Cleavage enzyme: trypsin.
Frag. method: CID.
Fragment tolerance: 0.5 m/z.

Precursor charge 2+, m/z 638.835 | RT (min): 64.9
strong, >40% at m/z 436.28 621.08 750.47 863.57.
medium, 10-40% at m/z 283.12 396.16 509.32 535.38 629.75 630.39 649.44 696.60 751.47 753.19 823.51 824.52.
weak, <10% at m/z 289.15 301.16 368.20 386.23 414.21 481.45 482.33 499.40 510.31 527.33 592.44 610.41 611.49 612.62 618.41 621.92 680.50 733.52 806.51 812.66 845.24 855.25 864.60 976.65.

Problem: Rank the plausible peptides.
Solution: EGNLLTNVFNR (prob. 0.99)

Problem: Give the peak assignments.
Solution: b3-H2O (283.12); y2 (289.15); b3 (301.16); a4 (386.23); b4-H2O (396.16); b4 (414.21); y3 (436.28); a5 (499.40); b5-H2O (509.32); b5 (527.33); y4 (535.38); b6-H2O (610.41); precursor-H2O²⁺ (629.75); y5 (649.44); y6-NH3 (733.52); y6 (750.47); y6 M+1 (751.47); b8-H2O (823.51); y7 (863.57); y7 M+1 (864.60); y8 (976.65)

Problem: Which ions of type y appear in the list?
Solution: y2, y3, y4, y5, y6, y7 and y8.

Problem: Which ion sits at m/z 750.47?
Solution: At m/z 750.47: y6, corresponding to the last 6 residues (TNVFNR), charge 1+.